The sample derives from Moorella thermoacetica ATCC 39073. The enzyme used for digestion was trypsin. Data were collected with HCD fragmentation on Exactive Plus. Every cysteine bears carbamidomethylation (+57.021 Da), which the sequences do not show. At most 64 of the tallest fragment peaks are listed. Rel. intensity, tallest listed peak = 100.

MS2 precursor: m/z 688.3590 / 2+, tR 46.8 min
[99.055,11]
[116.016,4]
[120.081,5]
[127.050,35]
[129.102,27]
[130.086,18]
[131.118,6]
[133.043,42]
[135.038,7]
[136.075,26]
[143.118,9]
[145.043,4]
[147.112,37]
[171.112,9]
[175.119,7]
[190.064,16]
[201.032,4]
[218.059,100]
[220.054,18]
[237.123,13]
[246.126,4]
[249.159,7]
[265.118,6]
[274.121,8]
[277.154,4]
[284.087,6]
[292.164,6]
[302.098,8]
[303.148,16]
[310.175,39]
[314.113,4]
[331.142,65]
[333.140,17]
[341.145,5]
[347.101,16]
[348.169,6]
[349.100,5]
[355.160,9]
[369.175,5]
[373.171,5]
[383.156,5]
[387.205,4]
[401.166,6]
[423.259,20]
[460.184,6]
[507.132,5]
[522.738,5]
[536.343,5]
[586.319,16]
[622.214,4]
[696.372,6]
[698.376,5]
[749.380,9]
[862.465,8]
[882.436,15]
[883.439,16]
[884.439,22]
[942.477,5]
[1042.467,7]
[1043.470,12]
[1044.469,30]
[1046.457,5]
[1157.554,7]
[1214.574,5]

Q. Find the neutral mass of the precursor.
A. 1374.703 Da. Working: subtract the proton mass 1.00728 from the m/z, then multiply by 2.

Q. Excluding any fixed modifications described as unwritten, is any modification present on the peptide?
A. Nope.

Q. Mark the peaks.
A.
y1-H2O 129.10
y1-NH3 130.09
immonium Y 136.08
y1 147.11
b3-H2O 284.09
b3 302.10
a4 373.17
b4-H2O 383.16
b4 401.17
y5 586.32
y6 749.38
y7 862.47

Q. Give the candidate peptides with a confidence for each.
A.
1. EGDVILYPDQVK, probability 0.99
Probably mixed in: CGLCGECILYK, 2+, precursor 686.81. Ions: b2 218.06, y2 310.18, b3 331.14, y3 423.26, y4 536.34, y5 696.37, y7 882.44, y8 1042.47